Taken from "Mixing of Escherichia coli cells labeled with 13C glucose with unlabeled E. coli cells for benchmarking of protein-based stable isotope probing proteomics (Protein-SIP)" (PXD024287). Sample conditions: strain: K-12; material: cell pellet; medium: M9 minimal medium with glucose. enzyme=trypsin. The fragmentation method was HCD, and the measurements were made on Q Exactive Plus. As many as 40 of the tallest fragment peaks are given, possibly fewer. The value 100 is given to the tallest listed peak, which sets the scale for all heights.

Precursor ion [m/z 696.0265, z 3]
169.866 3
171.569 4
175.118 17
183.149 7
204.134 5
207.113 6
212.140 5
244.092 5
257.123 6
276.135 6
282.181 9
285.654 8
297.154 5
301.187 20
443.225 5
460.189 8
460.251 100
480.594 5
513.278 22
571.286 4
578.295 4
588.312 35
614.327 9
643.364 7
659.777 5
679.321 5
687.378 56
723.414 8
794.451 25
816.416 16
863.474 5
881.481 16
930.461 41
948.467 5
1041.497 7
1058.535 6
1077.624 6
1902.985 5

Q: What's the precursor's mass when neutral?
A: Neutral mass = 3 × (m/z − 1.00728) = 2085.058 Da.

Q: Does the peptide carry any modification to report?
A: No, none to report.

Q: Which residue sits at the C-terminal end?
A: Arginine, written R.

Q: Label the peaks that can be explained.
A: y1 175.118; y4 460.251; y5 588.312; y6 687.378; y7 816.416; y8 930.461; b4 513.278; b6 723.414; b7 794.451; b8 881.481; y4-NH3 443.225; y5-NH3 571.286; y5-H2O 2+ 285.654; y9-NH3 1041.497; b5-NH3 2+ 297.154; b8-H2O 863.474; internal NE 244.092; internal QQ 257.123; internal FQ 276.135; internal PLA 282.181

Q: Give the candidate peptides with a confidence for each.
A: KQQQPLASFQNEVQPSTR 99%